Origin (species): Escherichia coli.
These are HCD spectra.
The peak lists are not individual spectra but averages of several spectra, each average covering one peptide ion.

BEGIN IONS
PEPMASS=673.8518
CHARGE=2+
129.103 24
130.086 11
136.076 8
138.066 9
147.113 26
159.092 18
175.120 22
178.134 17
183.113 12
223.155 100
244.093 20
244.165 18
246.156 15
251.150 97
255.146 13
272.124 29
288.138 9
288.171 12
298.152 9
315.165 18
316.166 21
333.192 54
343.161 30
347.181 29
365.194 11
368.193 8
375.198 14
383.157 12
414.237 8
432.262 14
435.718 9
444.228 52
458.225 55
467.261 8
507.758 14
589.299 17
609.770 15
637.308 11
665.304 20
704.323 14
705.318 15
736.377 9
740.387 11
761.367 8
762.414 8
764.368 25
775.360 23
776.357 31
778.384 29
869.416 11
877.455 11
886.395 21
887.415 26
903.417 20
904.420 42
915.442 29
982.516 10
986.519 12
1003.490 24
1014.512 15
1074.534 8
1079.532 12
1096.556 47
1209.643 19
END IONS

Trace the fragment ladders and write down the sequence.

The precursor at m/z 673.8518, charge 2+, has a neutral mass of 1345.689 Da.

The y-ion series, read from the C-terminus, with a start of 19.018 (water plus a proton):
y1 147.113: +128.095 = K
y2 333.192: +186.079 = W
y3 432.262: +99.070 = V
y? 740.387: +308.125 = a gap, not read here
y? 869.416: +129.029 = E
y? 982.516: +113.100 = L/I
y? 1096.556: +114.040 = N
y? 1209.643: +113.087 = L/I
Taking the last y ion from MH+ leaves 137.05 = H

b series, N-terminal end first, starting from the mass of a proton (1.007):
b2 251.150: +250.143 = a gap that may be H + L/I (this step gives no order)
b3 365.194: +114.044 = N
b? 778.384: +413.190 = a gap, not read here
b? 915.442: +137.058 = H
b? 1014.512: +99.070 = V
Between the last b ion and the whole peptide (MH+ - H2O): 314.17 = a gap that may be K + W (this step gives no order)

Given the precursor mass, the b ion at 778.384 and the y ion at 740.387 break bonds that are 171.07 apart: a gap that may be G + N (this step gives no order)

That gives HLNLE(171.07 Da)HVWK; these steps do not settle the rest. Each L may be isoleucine.

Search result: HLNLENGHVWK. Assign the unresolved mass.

Gap 171.07 -> NG (171.064)
The peptide's calculated mass is 1345.689 Da.

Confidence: almost certain, 99%
Peak identities:
y1-H2O: 129.103
y1-NH3: 130.086
y1: 147.113
immonium W: 159.092
a2: 223.155
internal-EN: 244.093
b2: 251.150
y2-NH3: 316.166
y2: 333.192
b3-H2O: 347.181
b3: 365.194
y3: 432.262
b8^2: 458.225
b9^2: 507.758
y6: 740.387
b7-NH3: 761.367
b7: 778.384
y7: 869.416
b8: 915.442
y8: 982.516
a9: 986.519
b9: 1014.512
y9-NH3: 1079.532
y9: 1096.556
y10: 1209.643